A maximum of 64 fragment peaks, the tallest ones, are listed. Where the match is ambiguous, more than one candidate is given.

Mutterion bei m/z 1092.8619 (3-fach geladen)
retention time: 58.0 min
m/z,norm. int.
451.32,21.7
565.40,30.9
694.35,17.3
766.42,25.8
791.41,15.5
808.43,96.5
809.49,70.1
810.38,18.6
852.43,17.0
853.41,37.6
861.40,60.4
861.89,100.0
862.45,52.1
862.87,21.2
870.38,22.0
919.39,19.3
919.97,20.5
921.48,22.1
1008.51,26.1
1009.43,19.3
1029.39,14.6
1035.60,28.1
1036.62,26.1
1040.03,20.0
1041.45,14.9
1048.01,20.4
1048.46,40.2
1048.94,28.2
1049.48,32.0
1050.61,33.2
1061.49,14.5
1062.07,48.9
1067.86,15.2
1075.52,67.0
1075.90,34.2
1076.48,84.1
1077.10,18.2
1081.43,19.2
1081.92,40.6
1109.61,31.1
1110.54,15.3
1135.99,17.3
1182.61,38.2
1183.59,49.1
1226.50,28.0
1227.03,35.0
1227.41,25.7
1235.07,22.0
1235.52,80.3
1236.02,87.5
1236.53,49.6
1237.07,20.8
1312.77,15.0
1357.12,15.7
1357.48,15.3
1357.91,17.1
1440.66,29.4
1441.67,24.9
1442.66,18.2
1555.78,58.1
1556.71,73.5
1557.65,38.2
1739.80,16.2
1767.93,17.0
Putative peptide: [+304.2071]-SSSSLGNATSDEDPNTNIM[+15.9949]NINENK[+304.2071]
Probability correct: 0.99
Molecular formula: C120[13C]14H220N34[15N]4O54S; Monoisotopic mass: 3275.5709 Da; Precursor mass error: -2.1 ppm; Explained intensity: 37%; Cleavages seen: 14 of 24; Protein match: Cell division cycle-associated protein 2 (CDCA2, Q69YH5); Protein positions: 665-689; Neutral mass: 3275.564 Da; Order not shown by the fragments: S1-S4, G6-A8, D11-E12, P14-I18
Assignments: 451.32 = y1+, 565.40 = y2+, 694.35 = y3+, 808.43 = y4+, 921.48 = y5+, 1035.60 = y6+, 1182.61 = y7+, 861.89 = y12++, 1041.45 = y15++, 1312.77 = y21++, 766.42 = b5+, 1008.51 = b8+, 1109.61 = b9+, 1440.66 = b12+, 1555.78 = b13+, 1048.46 = b18++, 1235.52 = b21++, 791.41 = y4-NH3+, 852.43 = y12-H2O++, 919.39 = y13++ or b7-H2O+, 1009.43 = b8+ 13C, 1110.54 = b9+ 13C, 1441.67 = b12+ 13C

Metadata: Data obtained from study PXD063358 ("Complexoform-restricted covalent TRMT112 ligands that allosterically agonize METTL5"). In terms of species, the sample is from Homo sapiens. The sample: strain: Ramos; material: cells; extract: streptavidin enrichment of probe-labelled proteins (protein-directed ABPP); method: TMT multiplex, MS3, Orbitrap; multiplexed conditions: DMSO or competitors FWG-1A, FWG-1B, FWG-2A, FWG-2B (50 µM, 3 h) followed by alkyne probes FWG-3A, FWG-3B, FWG-4A, FWG-4B (10 µM, 1 h); fraction: 04. The protein sample was treated with trypsin for digestion. Ions fragmented via CID. Fragment masses are of low resolution, good to about 0.5 m/z.